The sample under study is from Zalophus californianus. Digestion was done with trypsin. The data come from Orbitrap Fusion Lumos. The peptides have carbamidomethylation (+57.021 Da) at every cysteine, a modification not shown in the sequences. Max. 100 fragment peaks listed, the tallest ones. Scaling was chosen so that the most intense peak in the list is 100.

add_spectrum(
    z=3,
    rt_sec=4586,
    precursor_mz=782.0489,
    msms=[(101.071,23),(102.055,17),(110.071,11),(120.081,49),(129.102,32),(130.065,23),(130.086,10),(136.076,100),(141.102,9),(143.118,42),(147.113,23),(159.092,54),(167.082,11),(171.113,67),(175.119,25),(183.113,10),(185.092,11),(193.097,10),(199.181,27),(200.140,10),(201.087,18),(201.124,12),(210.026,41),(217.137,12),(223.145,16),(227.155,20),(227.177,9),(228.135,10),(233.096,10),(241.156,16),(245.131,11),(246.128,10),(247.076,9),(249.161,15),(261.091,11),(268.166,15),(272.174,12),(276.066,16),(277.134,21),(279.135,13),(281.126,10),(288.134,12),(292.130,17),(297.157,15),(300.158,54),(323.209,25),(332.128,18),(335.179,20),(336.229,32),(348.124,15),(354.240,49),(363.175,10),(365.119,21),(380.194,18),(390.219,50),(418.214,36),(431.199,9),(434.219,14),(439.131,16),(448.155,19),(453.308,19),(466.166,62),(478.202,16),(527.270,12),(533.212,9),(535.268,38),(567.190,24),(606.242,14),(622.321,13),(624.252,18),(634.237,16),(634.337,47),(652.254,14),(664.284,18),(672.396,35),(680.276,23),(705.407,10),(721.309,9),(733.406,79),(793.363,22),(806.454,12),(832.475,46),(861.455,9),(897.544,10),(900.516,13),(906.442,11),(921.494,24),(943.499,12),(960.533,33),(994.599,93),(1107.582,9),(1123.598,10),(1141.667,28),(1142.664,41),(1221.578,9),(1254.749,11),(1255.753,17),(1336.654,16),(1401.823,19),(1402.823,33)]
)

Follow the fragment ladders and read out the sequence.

Precursor: m/z 782.0489; charge: 3+; neutral mass: 2343.125 Da.

y ions in order from the C-terminus, measured from water plus a proton (19.018):
y1 175.119: +156.101 = R
y3 434.219: +259.100 = possibly C(+57.02) + V, or M + Q (order not shown)
y4 535.268: +101.049 = T
y5 634.337: +99.069 = V
y6 733.406: +99.069 = V
y7 832.475: +99.069 = V
y8 960.533: +128.058 = Q
y9 1123.598: +163.065 = Y
The whole peptide (MH+) lies 1220.53 above the last y ion, matching an open gap

Start at 1.007 (a proton) and follow the b series from the N-terminus:
b2 276.066: +275.059 = possibly C(+57.02) + D (order not shown)
b3 439.131: +163.065 = Y
b4 567.190: +128.059 = Q
b5 680.276: +113.086 = L/I
b6 793.363: +113.087 = L/I
b7 906.442: +113.079 = L/I

From b 906.442, y 1123.598 and the neutral mass: 315.10 = an open gap

Together the steps give <275.059>YQLLL<315.10>YQVVVT<259.100>R, with each open stretch written as its mass. L stands for leucine or isoleucine, which have the same mass.

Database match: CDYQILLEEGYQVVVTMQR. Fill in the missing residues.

C[Carbamidomethyl]D weighs 275.058, for the gap of 275.059.
EEG weighs 315.107, for the gap of 315.10.
MQ weighs 259.099, for the gap of 259.100.
The whole peptide comes to 2343.124 Da, against 2343.125 measured.

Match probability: 99%
Assignments: imm Q at 101.071 | imm E at 102.055 | imm Y at 136.076 | y1 at 175.119 | b2 at 276.066 | y3 at 434.219 | b3 at 439.131 | y4 at 535.268 | b4 at 567.190 | y5 at 634.337 | b5 at 680.276 | y6 at 733.406 | b6 at 793.363 | y7 at 832.475 | b7 at 906.442 | y8-NH3 at 943.499 | y8 at 960.533 | y9 at 1123.598